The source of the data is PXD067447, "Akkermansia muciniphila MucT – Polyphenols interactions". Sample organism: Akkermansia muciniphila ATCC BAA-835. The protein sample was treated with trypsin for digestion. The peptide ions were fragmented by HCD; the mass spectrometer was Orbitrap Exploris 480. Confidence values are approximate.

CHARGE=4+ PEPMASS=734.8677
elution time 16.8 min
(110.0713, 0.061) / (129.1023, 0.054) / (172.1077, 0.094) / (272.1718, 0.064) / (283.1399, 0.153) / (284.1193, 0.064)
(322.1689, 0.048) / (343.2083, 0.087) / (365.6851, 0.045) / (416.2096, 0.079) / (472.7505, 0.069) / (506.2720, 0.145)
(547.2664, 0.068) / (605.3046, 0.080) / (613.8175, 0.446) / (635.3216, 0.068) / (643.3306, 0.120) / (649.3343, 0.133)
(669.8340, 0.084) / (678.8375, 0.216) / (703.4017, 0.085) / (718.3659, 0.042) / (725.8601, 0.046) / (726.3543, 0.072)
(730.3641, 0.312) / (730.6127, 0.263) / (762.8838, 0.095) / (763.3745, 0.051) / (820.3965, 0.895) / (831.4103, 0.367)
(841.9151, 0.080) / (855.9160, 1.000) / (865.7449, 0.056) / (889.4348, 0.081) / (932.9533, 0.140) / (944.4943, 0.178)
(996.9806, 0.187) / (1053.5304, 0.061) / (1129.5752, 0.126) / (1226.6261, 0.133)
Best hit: RKPSCRPVSEESPADAPGQLTSHYAPR, 99%
Elemental formula: C124H198N40O41S; Mass error: +2.0 ppm; Bonds covered: 14 of 26; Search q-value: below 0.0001; Taxon: Akkermansia muciniphila; Measured neutral mass: 2935.442 Da; Order taken from the database: R1-E11, P13-A14, P26-R27
Ions assigned:
110.0713: H immonium
172.1077: y3^2+
272.1718: y2
283.1399: int PGQ
322.1689: y5^2+
343.2083: y3
365.6851: y6^2+
416.2096: y7^2+
472.7505: y8^2+
506.2720: y4
547.2664: b15^3+
605.3046: y11-NH3^2+
613.8175: y11^2+
635.3216: b11^2+
643.3306: y5
649.3343: y12^2+
669.8340: b12-H2O^2+
678.8375: b12^2+
718.3659: b13-H2O^2+
730.3641: y6
730.6127: precursor-NH3^4+
762.8838: b14^2+
820.3965: b15^2+
831.4103: y7
855.9160: b16^2+
932.9533: b18^2+
944.4943: y8
996.9806: b19^2+
1053.5304: b20^2+
1129.5752: y10
1226.6261: y11